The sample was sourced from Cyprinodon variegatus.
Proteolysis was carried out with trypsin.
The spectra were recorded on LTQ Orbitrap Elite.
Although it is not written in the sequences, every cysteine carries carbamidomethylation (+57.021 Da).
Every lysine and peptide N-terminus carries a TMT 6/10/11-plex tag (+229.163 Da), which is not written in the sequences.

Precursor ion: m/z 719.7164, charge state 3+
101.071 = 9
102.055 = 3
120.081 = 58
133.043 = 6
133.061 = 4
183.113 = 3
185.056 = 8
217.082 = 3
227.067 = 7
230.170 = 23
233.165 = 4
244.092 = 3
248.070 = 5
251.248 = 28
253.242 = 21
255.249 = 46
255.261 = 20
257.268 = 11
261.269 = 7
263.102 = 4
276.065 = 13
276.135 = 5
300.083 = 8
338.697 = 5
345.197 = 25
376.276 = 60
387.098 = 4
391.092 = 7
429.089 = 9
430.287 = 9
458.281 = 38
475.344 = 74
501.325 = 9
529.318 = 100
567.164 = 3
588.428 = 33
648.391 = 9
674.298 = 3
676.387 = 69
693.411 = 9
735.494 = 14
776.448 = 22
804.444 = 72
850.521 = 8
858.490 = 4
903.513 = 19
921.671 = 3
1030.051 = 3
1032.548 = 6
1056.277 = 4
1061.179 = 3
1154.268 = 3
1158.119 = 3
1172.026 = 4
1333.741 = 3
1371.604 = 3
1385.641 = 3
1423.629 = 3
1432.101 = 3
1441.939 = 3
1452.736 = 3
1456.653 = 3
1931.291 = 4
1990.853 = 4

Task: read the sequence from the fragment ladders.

Precursor m/z = 719.7164, charge = 3+, neutral mass = 2156.127 Da.

y ladder (C-terminus first), start = water + proton (19.018):
y1 376.276: +357.258 = K(+229.16)
y2 475.344: +99.068 = V
y3 588.428: +113.084 = L/I
y4 735.494: +147.066 = F
y5 850.521: +115.027 = D
Intact peptide (MH+) less the final y ion: 1306.61 = an unresolved gap

In the b series, reading runs from the N-terminus and begins at a proton (1.007):
b1 345.197: +344.190 = D with the terminal +229.16
b2 458.281: +113.084 = L/I
b3 529.318: +71.037 = A
b4 676.387: +147.069 = F
b5 804.444: +128.057 = Q
b6 903.513: +99.069 = V
b7 1032.548: +129.035 = E

Across the two ladders, b 1032.548 to the complement of y 850.521: 275.07 = tentatively C(+57.02) + D, order unknown

Together the steps give DLAFQVE[275.07 Da]DFLVK, with each open stretch written as its mass. I and L are not distinguished.

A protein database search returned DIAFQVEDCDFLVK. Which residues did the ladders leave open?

275.07 = DC[Carbamidomethyl] (calculated 275.058)
Its calculated mass is 2156.123 Da, and the precursor gives 2156.127.

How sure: high
Interpreted peaks:
376.28	y_1 +K
475.34	y_2 +V
588.43	y_3 +L
735.49	y_4 +F
850.52	y_5 +D
345.20	b_1 +D
458.28	b_2 +I
529.32	b_3 +A
676.39	b_4 +F
804.44	b_5 +Q
903.51	b_6 +V
1032.55	b_7 +E
430.29	a_2
501.33	a_3
648.39	a_4
776.45	a_5
248.07	int DC-CO
263.10	int DF
276.07	int DC
276.14	int FQ
391.09	int DCD
101.07	imm. Q
102.06	imm. E
120.08	imm. F
133.04	imm. C(cam)
230.17	tag ion